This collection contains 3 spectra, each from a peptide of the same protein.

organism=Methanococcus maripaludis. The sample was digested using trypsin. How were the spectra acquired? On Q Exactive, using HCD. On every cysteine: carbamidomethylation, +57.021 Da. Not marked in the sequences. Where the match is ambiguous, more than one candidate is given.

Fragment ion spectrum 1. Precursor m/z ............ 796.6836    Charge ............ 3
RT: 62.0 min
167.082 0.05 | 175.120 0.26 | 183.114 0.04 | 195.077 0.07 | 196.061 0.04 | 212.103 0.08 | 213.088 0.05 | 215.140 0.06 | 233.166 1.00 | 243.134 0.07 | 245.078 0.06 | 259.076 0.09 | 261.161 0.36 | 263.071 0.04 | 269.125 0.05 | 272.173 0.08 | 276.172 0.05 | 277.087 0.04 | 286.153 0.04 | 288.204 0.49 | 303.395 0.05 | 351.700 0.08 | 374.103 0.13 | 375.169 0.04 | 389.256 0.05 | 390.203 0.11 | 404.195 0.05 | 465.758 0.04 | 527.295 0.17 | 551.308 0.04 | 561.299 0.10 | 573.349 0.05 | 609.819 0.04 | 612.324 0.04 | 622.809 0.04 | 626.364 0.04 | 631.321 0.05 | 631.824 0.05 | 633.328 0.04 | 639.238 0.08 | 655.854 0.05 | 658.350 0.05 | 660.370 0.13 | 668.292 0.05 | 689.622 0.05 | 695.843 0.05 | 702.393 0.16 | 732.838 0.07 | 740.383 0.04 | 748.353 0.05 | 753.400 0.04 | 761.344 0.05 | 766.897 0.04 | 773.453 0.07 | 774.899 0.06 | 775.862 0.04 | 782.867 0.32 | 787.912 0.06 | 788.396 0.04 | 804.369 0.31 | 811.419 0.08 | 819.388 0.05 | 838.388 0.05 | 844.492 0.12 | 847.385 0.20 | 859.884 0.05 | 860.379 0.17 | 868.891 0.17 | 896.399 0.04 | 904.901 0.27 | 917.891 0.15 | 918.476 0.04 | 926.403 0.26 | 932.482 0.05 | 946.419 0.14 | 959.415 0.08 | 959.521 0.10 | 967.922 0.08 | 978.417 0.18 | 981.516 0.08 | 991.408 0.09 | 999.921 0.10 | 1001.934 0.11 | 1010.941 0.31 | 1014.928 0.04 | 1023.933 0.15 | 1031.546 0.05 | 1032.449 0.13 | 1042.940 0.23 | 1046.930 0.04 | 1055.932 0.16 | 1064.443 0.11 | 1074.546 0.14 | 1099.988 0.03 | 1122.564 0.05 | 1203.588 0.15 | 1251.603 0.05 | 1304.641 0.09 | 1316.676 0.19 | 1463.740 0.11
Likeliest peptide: FLEM(+15.99)DEGCECK(+43.01)LDEIRER
Probability correct: 85%
Peak assignments: y1 175.120, a2 233.166, b2 261.161, y2-H2O 286.153, y5 2+ 351.700, b3 390.203, y7 2+ 465.758, y8 2+ 551.308, y4 573.349, y9-NH3 2+ 622.809, y9 2+ 631.321, y9 2+ 13C 631.824, y10 2+ 695.843, y5 702.393, y11 2+ 775.862, y12 2+ 804.369, y13-H2O 2+ 859.884, y13-NH3 2+ 860.379, y13 2+ 868.891, y14-NH3 2+ 917.891, y14 2+ 926.403, y15-CH4SO 2+ 967.922, y15-NH3 2+ 991.408, y15 2+ 999.921, y16-CH4SO 2+ 1032.449, b16 2+ 1042.940, y16-NH3 2+ 1055.932, y16 2+ 1064.443

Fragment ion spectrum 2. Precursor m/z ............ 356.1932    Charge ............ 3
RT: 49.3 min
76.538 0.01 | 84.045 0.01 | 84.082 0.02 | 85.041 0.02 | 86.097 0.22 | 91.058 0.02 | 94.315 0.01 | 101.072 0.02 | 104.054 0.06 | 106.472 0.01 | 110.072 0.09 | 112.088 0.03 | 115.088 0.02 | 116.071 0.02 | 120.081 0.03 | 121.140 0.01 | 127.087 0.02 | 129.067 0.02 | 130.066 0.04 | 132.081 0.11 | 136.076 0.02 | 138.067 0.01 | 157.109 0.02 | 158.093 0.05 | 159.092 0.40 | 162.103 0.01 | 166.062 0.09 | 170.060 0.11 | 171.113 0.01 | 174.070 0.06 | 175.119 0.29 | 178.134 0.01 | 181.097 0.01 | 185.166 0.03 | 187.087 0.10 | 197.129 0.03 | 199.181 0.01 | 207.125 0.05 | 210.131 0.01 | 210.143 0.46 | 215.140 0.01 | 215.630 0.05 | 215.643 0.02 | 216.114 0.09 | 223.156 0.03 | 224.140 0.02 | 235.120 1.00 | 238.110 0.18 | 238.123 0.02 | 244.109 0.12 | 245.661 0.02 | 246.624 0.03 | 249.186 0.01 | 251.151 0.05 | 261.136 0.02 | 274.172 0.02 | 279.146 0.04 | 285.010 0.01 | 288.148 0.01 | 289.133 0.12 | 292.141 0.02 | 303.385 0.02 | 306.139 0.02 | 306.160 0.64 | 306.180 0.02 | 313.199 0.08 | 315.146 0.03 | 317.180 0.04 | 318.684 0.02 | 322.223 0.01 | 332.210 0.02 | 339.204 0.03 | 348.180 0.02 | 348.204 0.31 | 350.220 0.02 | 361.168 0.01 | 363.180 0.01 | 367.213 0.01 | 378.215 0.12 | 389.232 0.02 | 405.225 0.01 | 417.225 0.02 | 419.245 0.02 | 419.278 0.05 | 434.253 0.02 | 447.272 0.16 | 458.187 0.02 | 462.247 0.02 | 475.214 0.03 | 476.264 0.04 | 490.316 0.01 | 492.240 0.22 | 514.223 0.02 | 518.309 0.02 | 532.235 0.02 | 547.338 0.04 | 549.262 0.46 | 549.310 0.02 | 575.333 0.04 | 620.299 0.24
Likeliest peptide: PHLVAGWMR
Probability correct: 99%
Peak assignments: immonium L/I 86.097, AG-CO internal 101.072, immonium M 104.054, immonium H 110.072, immonium R-NH3 112.088, AG internal 129.067, y1-H2O 157.109, y1-NH3 158.093, immonium W 159.092, VA internal 171.113, y1 175.119, a2 207.125, GW-CO internal 216.114, HL-CO internal 223.156, b4 2+ 224.140, b2 235.120, y3-NH3 2+ 238.110, GW internal 244.109, y3 2+ 246.624, HL internal 251.151, y2-H2O 288.148, y2-NH3 289.133, y2 306.160, AGW internal 315.146, b3 348.204, HLV internal 350.220, a4 419.278, b4 447.272, y3-NH3 475.214, a5 490.316, y3 492.240, b5 518.309, y4-NH3 532.235, a6 547.338, y4 549.262, b6 575.333, y5 620.299

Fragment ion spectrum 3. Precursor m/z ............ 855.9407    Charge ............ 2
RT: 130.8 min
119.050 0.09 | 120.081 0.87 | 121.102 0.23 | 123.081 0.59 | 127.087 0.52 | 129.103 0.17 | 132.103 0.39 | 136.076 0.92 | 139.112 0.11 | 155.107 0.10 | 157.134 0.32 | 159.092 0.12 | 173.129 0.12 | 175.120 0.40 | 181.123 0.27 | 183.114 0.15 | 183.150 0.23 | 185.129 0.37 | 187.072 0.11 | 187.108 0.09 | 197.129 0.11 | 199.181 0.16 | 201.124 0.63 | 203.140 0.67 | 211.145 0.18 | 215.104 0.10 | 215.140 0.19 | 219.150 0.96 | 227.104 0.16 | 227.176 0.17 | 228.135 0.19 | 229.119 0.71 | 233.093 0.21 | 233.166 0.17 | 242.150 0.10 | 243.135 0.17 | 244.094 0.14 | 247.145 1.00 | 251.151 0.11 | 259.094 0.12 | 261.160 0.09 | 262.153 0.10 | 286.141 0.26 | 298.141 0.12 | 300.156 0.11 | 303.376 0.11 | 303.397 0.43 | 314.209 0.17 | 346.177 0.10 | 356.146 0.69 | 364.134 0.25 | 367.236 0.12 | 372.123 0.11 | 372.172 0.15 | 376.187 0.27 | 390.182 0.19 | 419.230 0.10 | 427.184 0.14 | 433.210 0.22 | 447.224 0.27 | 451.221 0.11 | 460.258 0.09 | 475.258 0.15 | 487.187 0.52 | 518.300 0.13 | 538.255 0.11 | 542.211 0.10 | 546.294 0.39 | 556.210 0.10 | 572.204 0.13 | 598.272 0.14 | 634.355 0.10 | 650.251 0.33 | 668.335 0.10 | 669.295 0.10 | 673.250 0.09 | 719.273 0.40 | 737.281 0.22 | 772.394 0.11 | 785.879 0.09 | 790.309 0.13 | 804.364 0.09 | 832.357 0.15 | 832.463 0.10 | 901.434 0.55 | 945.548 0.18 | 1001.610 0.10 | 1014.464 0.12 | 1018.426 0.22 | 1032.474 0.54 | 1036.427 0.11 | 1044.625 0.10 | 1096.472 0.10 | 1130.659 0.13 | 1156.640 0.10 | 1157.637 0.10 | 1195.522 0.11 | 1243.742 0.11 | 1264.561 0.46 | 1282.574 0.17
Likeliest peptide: VFLDAPEEMYSLLAL
Probability correct: 99%
Peak assignments: immonium F 120.081, y1 132.103, immonium Y 136.076, y2-H2O 185.129, y2 203.140, a2 219.150, b2 247.145, APE internal 298.141, LDA internal 300.156, SLL internal 314.209, PEE internal 356.146, FLD internal 376.187, APEE internal 427.184, FLDA internal 447.224, b4 475.258, PEEM internal 487.187, a5 518.300, b5 546.294, PEEMY internal 650.251, PEEMYS internal 737.281, b7 772.394, b8 901.434, b9-H2O 1014.464, b9 1032.474, b11-H2O 1264.561, b11 1282.574

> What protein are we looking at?
Fructose-1,6-bisphosphate aldolase/phosphatase (fbp, A0A2L1C9W3).

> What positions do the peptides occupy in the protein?
VFLDAPEEMYSLLAL (179-193), PHLVAGWMR (258-266), FLEMDEGCECKLDEIRER (362-379).

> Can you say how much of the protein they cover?
42 out of 383 residues (11%).